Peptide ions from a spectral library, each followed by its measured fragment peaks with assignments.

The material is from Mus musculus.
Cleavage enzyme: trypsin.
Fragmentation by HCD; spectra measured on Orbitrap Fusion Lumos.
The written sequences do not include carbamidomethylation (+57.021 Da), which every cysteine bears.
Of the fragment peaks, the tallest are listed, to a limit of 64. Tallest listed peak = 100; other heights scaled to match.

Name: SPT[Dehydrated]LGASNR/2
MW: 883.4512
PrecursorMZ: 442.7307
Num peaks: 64
110.071 1
129.101 3
130.085 1
143.117 1 int LG-CO
147.112 1
149.697 1
157.096 4 a2+
158.091 2 y1-NH3+
169.060 1
169.133 19 int T[Dehydrated]L-CO
171.112 3 int LG
175.118 8 y1+
181.096 1 int PT[Dehydrated]
185.091 8 b2+
187.143 2
197.127 17 int T[Dehydrated]L
199.106 1
208.143 2
210.123 6
224.102 9
236.138 3 int T[Dehydrated]LG-H2O
237.122 2
250.117 2 b3-H2O+
254.149 16 int T[Dehydrated]LG
255.107 2
266.149 1
268.128 5 b3+
272.134 4 y2-NH3+
282.143 1
284.158 1
286.138 1
289.160 2 y2+
309.170 4 y6++
313.671 1
314.162 1
328.676 4
341.683 4 y7-H2O++
342.139 3
342.673 5
350.688 24 y7++
353.216 2
359.165 4 y3-NH3+
376.192 10 y3+
425.211 1
429.218 1 y4-H2O+
430.202 3 y4-NH3+
447.229 33 y4+
469.213 2
486.239 7 y5-H2O+
487.224 8 y5-NH3+
504.250 100 y5+
514.235 3
599.323 3 y6-H2O+
600.308 5 y6-NH3+
617.333 51 y6+
627.317 4
643.313 3
656.368 1
682.358 1 y7-H2O+
700.369 7 y7+
710.352 1
728.364 15
785.385 4
797.385 5
Match confidence: very likely, 90%

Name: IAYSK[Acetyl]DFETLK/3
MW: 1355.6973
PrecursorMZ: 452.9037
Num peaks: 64
120.080 53 immonium F
126.091 62 immonium K(ac)-NH3
129.101 29 y1-H2O+
130.085 25 y1-NH3+
136.075 100 immonium Y
147.112 40 y1+
157.133 37 a2+
175.118 17
185.127 39 b2+
187.143 17 int TL-CO
207.112 41 int AY-CO
213.086 11 int ET-H2O
215.138 5 int TL
223.106 22 int YS-CO
231.096 6 int ET
235.106 36 int AY
240.133 14 int SK[Acetyl]-H2O
249.122 8 int FE-CO
250.117 9
251.101 25 int YS
253.153 7
258.143 17 int SK[Acetyl]
260.195 29 y2+
263.101 13 int DF
268.128 22
274.186 9
277.117 16 int FE
280.164 5
281.148 16
286.138 21 int K[Acetyl]D
303.168 12 b5++
321.153 5
322.138 7 int AYS
326.169 5
348.190 19 b3+
359.238 5
360.153 13 int FET-H2O
361.242 51 y3+
373.170 44 int SK[Acetyl]D
378.164 14 int FET
392.143 12 int DFE
403.195 15
417.210 8 b4-H2O+
434.238 5
435.222 12 b4+
472.274 32 y4-H2O+
474.233 8
475.179 16
488.281 6
490.284 46 y4+
492.244 6 int AYSK[Acetyl]
493.190 11 int DFET
500.279 20
536.232 20 int YSK[Acetyl]D
607.271 8
619.342 6 y5-H2O+
637.352 53 y5+
642.316 7
720.352 8 b6+
734.367 15 y6-H2O+
752.377 65 y6+
922.482 12 y7+
991.501 13 y8-H2O+
1009.512 27 y8+
Match confidence: very likely, 90%